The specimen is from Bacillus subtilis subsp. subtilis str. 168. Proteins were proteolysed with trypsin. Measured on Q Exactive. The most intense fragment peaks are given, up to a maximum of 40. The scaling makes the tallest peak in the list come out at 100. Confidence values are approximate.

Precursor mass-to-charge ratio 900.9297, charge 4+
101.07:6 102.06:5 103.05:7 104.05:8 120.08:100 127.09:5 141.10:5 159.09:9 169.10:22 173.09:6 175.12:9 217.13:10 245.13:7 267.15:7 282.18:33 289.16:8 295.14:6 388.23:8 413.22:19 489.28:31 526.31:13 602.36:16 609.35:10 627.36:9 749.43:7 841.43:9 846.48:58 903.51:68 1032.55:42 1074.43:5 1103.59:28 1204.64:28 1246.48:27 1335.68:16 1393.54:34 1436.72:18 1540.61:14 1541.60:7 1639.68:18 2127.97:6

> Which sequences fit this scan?
GSQWDHFSEGDFFVPALMLTMTAEGPFLTVNR
Certainty: 99%
Also possible: none

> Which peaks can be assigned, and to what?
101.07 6 immonium Q
102.06 5 immonium E
103.05 7 unknown
104.05 8 immonium M
120.08 100 immonium F
127.09 5 unknown
141.10 5 internal PA-28
159.09 9 immonium W
169.10 22 internal PA
173.09 6 internal TA
175.12 9 y1
217.13 10 unknown
245.13 7 internal LM
267.15 7 internal FF-28
282.18 33 internal PAL
289.16 8 y2
295.14 6 internal FF
388.23 8 y3
413.22 19 internal PALM
489.28 31 y4
526.31 13 internal PALML
602.36 16 y5
609.35 10 unknown
627.36 9 unknown
749.43 7 y6
841.43 9 unknown
846.48 58 y7
903.51 68 y8
1032.55 42 y9
1074.43 5 b9
1103.59 28 y10
1204.64 28 y11
1246.48 27 b11
1335.68 16 y12
1393.54 34 b12
1436.72 18 y13
1540.61 14 b13
1541.60 7 unknown
1639.68 18 b14
2127.97 6 unknown